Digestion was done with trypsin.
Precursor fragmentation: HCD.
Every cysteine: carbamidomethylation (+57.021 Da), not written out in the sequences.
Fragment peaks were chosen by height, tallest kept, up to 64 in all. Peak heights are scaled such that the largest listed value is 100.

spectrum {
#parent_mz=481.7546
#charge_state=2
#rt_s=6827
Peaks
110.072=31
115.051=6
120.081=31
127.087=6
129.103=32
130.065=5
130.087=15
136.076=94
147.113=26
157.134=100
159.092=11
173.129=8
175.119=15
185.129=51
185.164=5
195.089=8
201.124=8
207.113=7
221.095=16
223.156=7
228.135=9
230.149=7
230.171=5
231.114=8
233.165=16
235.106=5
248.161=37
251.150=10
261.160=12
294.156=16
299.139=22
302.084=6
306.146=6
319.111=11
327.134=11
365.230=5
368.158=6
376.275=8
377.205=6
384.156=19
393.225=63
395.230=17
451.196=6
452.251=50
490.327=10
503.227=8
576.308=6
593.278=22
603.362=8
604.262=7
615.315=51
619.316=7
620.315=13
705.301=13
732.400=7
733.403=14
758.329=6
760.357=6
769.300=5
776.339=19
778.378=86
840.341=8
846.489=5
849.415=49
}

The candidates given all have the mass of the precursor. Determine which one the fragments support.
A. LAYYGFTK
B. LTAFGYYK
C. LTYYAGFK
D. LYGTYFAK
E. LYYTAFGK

A fits best. Matched b and y ions stand at 8 for A, 2 for B, 2 for C, 2 for D and 2 for E.

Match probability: 0.99
What each peak is:
- a2+, 157.134
- imm. Y, 136.076
- y6+, 778.378
- y5+, 615.315
- b2+, 185.129
- y4+, 452.251
- y7+, 849.415
- y2+, 248.161
- y1-H2O+, 129.103
- imm. F, 120.081
- y1+, 147.113
- internal YY-CO, 299.139
- internal YYG, 384.156
- y3+, 395.230
- y1-NH3+, 130.087
- internal YY, 327.134
- internal AY-CO, 207.113
- y2-H2O+, 230.149
- internal GFT, 306.146
- internal YGF, 368.158
- internal AY, 235.106